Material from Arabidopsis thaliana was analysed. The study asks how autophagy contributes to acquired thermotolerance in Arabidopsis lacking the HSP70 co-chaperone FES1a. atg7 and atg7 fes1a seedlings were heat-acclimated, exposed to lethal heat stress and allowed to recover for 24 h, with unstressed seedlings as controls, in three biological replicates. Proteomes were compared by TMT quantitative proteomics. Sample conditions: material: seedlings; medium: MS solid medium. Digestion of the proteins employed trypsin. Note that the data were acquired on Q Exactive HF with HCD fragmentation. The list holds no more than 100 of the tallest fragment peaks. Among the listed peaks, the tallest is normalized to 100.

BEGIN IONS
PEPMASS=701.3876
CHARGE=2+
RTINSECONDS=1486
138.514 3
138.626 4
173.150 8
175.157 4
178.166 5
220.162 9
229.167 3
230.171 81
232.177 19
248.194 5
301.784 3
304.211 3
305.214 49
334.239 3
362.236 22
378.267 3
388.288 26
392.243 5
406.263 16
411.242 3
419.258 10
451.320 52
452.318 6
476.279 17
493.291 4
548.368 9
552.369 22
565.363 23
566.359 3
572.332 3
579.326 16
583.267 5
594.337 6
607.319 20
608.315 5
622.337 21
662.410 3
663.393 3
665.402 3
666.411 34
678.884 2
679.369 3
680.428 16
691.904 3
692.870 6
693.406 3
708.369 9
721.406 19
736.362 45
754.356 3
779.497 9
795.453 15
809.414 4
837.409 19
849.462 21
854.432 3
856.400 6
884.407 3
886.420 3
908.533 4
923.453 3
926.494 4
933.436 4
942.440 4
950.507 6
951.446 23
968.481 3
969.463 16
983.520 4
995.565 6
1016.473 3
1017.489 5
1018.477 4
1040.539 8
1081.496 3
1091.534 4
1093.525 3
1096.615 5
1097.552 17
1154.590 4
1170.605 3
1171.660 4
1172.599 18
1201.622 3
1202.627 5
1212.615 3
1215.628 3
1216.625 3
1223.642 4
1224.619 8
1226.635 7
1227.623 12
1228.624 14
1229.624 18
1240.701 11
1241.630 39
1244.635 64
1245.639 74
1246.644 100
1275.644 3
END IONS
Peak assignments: 451.32 y1, 565.36 y2, 666.41 y3, 795.45 y4, 926.49 y5, 983.52 y6, 1040.54 y7, 362.24 b1, 419.26 b2, 476.28 b3, 607.32 b4, 736.36 b5, 837.41 b6, 951.45 b7, 933.44 b7-H2O, 334.24 a1, 579.33 a4, 708.37 a5, 809.41 a6, 923.45 a7, 692.87 p-NH3²⁺, 305.21 cleaved tag
Leading candidate: [TMTpro]-GGGMETNK[TMTpro] [99%]
Elemental formula: C46[13C]14H102N12[15N]4O19S | Precursor mass error: +2.0 ppm | Bonds covered: 7 of 7 | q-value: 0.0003 | Observed mass: 1400.761 Da | Order not shown by the fragments: none